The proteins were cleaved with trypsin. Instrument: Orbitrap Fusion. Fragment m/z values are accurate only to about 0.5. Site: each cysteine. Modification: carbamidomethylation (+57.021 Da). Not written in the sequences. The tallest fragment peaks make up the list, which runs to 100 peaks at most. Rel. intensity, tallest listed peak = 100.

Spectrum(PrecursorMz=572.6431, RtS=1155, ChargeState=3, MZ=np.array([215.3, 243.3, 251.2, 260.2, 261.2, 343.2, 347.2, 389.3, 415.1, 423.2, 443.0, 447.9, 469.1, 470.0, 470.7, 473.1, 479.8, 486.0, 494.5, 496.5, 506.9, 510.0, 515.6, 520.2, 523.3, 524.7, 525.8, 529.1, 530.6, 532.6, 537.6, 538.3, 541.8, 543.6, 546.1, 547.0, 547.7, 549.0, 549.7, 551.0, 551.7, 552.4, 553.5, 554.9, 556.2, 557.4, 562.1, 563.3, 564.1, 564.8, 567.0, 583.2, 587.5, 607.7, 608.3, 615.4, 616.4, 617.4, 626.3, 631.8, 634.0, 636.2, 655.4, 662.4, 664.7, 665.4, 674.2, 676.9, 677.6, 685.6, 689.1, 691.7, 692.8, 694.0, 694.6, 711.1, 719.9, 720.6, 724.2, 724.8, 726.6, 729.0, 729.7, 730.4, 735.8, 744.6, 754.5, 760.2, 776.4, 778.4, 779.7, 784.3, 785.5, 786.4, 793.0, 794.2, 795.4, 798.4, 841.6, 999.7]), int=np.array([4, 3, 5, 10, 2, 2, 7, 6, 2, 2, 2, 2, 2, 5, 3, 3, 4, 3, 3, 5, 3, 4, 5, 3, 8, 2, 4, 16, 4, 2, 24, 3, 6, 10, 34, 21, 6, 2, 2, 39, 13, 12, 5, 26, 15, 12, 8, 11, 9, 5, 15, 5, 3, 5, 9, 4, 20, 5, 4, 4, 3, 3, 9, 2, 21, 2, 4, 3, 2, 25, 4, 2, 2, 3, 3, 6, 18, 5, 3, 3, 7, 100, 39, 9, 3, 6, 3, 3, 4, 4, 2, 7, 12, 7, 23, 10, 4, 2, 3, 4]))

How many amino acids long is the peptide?
The peptide has 15 residues.

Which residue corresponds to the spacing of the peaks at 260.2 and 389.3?
Subtraction gives 129.1, which matches the residue mass of glutamate (E) (129.0).

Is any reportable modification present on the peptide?
No, none to report.

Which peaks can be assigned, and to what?
| m/z | ion |
|---|---|
| 347.2 | y3 +TVK |
| 616.4 | y6 +PGD |
| 551.7 | y10++ |
| 608.3 | y11++ +L |
| 664.7 | y12++ +I |
| 729.0 | y13++ +E |
| 793.0 | y14++ +K |
| 529.1 | y14+++ |
| 260.2 | b2 +MK |
| 389.3 | b3 +E |
| 615.4 | b5 +IL |
| 778.4 | b6 +Y |
| 551.0 | b9++ +GHK |
| 685.6 | b12++ +PGD |
| 785.5 | b14++ +TV |
| 655.4 | y12-H2O++ |
| 719.9 | y13-H2O++ |
| 567.0 | parent-H2O+++ |
| 617.4 | y6 iso1 |

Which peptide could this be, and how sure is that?
1. MKEILYGHKPGDTVK - 99%

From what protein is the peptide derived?
Trypsin-like peptidase domain-containing protein (PTZ04_19560, A0ABT5UWW5), residues 336 to 350; number of other genes with the same peptide: 2.

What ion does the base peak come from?
The m/z 729.0 peak is y13++, meaning the last 13 residues (EILYGHKPGDTVK), charge 2+.

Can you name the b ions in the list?
b2, b3, b5, b6, b9, b12 and b14.